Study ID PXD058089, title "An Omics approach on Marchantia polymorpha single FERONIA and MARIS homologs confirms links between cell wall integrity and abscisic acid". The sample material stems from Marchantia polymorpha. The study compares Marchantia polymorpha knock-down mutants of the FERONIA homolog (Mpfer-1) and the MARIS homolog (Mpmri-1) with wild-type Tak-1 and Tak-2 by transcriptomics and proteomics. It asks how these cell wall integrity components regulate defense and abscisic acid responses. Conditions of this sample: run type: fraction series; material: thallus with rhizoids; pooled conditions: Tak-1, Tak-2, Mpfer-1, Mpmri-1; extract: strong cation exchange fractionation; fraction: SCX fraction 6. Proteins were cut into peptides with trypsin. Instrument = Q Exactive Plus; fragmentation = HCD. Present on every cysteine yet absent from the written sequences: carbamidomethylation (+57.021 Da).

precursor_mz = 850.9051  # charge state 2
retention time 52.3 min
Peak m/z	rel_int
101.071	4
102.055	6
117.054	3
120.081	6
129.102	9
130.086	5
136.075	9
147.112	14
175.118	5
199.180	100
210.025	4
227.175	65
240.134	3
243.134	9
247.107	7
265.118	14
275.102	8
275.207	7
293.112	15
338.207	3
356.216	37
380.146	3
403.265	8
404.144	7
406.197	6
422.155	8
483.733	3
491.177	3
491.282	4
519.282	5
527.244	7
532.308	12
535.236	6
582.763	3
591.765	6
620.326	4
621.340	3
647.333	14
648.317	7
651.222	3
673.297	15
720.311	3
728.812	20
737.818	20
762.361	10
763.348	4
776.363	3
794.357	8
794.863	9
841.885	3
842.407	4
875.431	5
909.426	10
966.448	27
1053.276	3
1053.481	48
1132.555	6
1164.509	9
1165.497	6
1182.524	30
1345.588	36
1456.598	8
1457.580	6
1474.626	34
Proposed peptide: LIEYESGFDDEQKK [99%]
Modifications: none | Molecular formula: C75H113N17O28 | Error: +0.9 ppm | Explained intensity: 90% | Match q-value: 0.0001 | Protein match: peptidylprolyl isomerase (AXG93_2490s1560, A0A176W7I9) | Taxon: Marchantia polymorpha
What each peak is: {"Imm-Q": 101.071, "Imm-E": 102.055, "Imm-F": 120.081, "y1-H2O+": 129.102, "y1-NH3+": 130.086, "Imm-Y": 136.075, "y1+": 147.112, "a2+": 199.180, "b2+": 227.175, "int(IE)": 243.134, "int(EY-CO)": 265.118, "int(EY-H2O)": 275.102, "y2+": 275.207, "int(EY)": 293.112, "b3-H2O+": 338.207, "b3+": 356.216, "int(YES)": 380.146, "y3+": 403.265, "int(EYE-H2O)": 404.144, "int(IEY)": 406.197, "int(EYE)": 422.155, "y8++": 483.733, "a4+": 491.282, "b4+": 519.282, "y9++": 527.244, "y4+": 532.308, "int(IEYE)": 535.236, "y10-H2O++": 582.763, "y10++": 591.765, "a5+": 620.326, "y5+": 647.333, "b5+": 648.317, "y11++": 673.297, "y12-H2O++": 728.812, "y12++": 737.818, "y6+": 762.361, "y13++": 794.357, "y13++ iso1": 794.863, "y7+": 909.426, "y8+": 966.448, "y9+": 1053.481, "y10-H2O+": 1164.509, "y10-NH3+": 1165.497, "y10+": 1182.524, "y11+": 1345.588, "y12+": 1474.626}